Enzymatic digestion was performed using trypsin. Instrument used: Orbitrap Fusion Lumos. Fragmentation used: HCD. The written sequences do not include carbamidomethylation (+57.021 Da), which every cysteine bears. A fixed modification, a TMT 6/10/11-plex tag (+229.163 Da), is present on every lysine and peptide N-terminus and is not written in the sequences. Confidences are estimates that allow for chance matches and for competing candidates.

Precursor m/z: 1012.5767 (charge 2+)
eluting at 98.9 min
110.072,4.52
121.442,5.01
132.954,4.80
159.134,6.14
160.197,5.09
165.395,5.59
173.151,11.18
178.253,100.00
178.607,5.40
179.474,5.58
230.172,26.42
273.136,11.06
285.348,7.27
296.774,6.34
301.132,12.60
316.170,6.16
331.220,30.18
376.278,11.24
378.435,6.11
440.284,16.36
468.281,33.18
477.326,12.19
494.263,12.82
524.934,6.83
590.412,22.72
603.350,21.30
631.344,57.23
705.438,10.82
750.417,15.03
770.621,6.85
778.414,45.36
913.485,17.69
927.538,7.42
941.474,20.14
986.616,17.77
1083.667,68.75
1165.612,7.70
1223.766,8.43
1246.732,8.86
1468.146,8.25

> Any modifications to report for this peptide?
No modifications to list.

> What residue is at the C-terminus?
Lysine (K).

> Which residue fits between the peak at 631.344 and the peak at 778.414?
A difference of 147.070 is observed; it matches phenylalanine (F), residue mass 147.068.

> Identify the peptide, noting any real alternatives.
THYFYPPLADLTK (99%)

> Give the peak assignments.
immonium H: 110.072
cleaved tag: 230.172
internal-HY-CO: 273.136
internal-HY: 301.132
b1: 331.220
y1: 376.278
a2: 440.284
b2: 468.281
y2: 477.326
internal-PPLAD: 494.263
y3: 590.412
a3: 603.350
b3: 631.344
y4: 705.438
a4: 750.417
b4: 778.414
a5: 913.485
b5: 941.474
y7: 986.616
y8: 1083.667
y9: 1246.732